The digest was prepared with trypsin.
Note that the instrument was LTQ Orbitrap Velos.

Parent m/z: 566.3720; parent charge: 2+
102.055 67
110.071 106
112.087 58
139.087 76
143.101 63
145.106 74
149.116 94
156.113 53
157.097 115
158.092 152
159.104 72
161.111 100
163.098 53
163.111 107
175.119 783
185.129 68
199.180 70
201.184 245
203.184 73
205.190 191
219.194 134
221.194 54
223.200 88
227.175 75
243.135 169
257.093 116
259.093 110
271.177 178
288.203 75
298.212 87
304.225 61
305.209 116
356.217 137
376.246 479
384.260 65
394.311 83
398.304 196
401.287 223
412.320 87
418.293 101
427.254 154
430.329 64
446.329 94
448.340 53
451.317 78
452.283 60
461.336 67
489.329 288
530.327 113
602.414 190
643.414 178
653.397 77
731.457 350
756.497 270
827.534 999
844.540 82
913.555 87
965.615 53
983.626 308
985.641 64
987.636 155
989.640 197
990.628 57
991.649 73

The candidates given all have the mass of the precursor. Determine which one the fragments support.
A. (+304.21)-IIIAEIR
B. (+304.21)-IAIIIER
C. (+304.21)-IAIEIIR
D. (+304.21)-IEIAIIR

Choice C ((+304.21)-IAIEIIR).

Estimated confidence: 99%
Peak annotations:
* 102.055 = immonium E
* 112.087 = immonium R-NH3
* 158.092 = y1-NH3
* 175.119 = y1
* 271.177 = y2-NH3
* 288.203 = y2
* 305.209 = tag ion
* 356.217 = int(IEI)
* 384.260 = y3-NH3
* 401.287 = y3
* 418.293 = b1
* 427.254 = int(AIEI)
* 461.336 = a2
* 489.329 = b2
* 530.327 = y4
* 602.414 = b3
* 643.414 = y5
* 731.457 = b4
* 844.540 = b5